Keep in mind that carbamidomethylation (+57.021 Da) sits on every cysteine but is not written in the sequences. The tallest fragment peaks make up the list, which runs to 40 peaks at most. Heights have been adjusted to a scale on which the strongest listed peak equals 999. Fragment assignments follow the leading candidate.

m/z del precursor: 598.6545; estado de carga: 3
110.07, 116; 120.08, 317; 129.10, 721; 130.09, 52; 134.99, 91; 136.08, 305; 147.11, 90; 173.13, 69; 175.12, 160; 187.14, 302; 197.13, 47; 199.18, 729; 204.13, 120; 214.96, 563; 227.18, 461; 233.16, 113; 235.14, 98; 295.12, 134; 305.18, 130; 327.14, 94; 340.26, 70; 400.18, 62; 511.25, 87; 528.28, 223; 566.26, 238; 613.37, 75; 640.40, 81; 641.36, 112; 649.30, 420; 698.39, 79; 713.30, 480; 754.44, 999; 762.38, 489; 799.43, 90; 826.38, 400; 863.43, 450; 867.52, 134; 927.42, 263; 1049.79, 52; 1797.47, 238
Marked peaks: b7 at 754.44 | a2 at 199.18 | y1-H2O at 129.10 | y7-CH4SO at 762.38 | y6 at 713.30 | b2 at 227.18 | y8-CH4SO at 863.43 | y6-CH4SO at 649.30 | y7 at 826.38 | y8 at 927.42 | y5 at 566.26 | b8 at 867.52 | y3 at 305.18 | y2 at 204.13 | y1 at 147.11 | b6 at 640.40 | b3 at 340.26 | int(GDNI) at 400.18 | y1-NH3 at 130.09
Candidate peptides: {"ILLKGDNITLM(ox)M(ox)NTGK": "secure"}
Modifications: oxidation on M11 and oxidation on M12
Chemical formula: C76H136N20O25S2
Calculated monoisotopic mass: 1792.9427 Da
Measured neutral mass: 1792.942 Da
Residues the ladder does not order: K4-D6, M12-N13

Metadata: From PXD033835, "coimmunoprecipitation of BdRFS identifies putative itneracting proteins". Species sampled: Brachypodium distachyon. Sample details: material: leaf; health: healthy; extract: co-immunoprecipitation eluate, in-gel trypsin digest. For digestion, trypsin was used. The mass spectrometer was Q Exactive HF. Fragment peaks have been charge-reduced to 1+ wherever their charge could be determined.